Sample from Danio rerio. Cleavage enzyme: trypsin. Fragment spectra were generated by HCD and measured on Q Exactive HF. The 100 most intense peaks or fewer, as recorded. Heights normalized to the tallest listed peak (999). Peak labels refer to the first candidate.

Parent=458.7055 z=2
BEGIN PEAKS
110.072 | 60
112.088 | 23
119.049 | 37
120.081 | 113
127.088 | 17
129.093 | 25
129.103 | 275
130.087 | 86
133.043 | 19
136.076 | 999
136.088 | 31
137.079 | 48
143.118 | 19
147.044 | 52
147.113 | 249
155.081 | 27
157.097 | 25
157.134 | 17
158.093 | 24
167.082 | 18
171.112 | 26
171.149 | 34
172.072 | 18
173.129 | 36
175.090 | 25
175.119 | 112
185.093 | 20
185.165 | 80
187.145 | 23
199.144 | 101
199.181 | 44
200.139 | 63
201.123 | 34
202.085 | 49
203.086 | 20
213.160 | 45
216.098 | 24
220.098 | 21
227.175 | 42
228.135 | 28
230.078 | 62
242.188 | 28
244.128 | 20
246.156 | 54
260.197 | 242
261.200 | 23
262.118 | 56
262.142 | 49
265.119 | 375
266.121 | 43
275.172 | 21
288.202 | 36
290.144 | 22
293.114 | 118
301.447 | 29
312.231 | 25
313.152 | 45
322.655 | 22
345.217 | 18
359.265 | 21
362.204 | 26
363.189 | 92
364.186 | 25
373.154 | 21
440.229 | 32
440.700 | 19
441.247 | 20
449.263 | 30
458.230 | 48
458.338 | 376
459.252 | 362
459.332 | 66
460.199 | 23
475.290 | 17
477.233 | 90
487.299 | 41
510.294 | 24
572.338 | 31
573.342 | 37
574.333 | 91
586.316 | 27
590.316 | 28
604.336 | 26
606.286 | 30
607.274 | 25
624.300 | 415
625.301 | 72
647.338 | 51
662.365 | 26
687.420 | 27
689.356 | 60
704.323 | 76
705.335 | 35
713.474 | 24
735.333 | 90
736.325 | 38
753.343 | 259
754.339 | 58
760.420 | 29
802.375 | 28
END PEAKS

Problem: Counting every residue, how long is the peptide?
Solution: 7 residues in total.

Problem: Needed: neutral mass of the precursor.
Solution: That works out to 915.396 Da: (m/z − 1.00728) × 2.

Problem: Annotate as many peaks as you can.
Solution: y1 = 147.113 | y2 = 262.142 | y3 = 363.189 | y4 = 477.233 | y5 = 624.300 | y6 = 753.343 | b2 = 293.114 | y1-H2O = 129.103 | y1-NH3 = 130.087 | y2-H2O = 244.128 | y5-H2O = 606.286 | y5-NH3 = 607.274 | y6-H2O = 735.333 | a2 = 265.119 | int NT = 216.098 | int FN = 262.118 | imm. F = 120.081 | imm. Y = 136.076 | imm. Y+i = 137.079 | a2+i = 266.121 | y5+i = 625.301 | y6+i = 754.339

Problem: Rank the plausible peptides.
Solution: YEFNTDK, 99%

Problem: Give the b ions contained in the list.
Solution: b2.

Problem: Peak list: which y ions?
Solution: y1, y2, y3, y4, y5 and y6.

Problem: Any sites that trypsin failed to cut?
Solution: Count: 0.

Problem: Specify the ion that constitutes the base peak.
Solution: At m/z 136.076: imm. Y, corresponding to the immonium ion of tyrosine.